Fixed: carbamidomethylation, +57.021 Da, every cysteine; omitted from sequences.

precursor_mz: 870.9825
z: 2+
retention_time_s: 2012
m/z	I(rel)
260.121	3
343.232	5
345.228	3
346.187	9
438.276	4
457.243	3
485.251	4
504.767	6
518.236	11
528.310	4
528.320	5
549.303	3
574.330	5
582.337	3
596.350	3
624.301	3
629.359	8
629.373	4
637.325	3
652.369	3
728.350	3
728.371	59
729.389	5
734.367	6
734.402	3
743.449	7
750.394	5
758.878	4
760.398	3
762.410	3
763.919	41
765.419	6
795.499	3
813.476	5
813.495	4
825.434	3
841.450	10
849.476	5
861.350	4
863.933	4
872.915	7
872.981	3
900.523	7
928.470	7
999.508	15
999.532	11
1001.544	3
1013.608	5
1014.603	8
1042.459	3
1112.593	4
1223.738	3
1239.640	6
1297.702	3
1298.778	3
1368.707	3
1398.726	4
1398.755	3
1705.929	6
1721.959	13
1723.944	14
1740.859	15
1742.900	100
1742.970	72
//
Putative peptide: TIKTGQLASIPIGDNGR
Assignment confidence: 99%
Other possibilities: none
Modified residues: none; Chemical formula: C74H129N23O25; Error: -1.5 ppm; Share of listed intensity explained: 33%; Backbone bonds with an ion: 10 of 16; Measured neutral mass: 1739.950 Da; Order taken from the database: T1-I2, G5-Q6, P11-I12, G13-D14, N15-R17
Annotation: 728.371: y7, 763.919: y15^2, 518.236: y5, 999.532: y10, 841.450: y8, 346.187: y3, 629.359: b6, 928.470: y9, 900.523: b9, 1013.608: b10, 813.476: b8, 343.232: b3, 1398.726: y14, 1112.593: y11, 1297.702: y13, 1223.738: b12

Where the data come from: The sample under study is from Chryseobacterium nematophagum. Peptides were generated by digestion with trypsin. Spectra were acquired on timsTOF HT.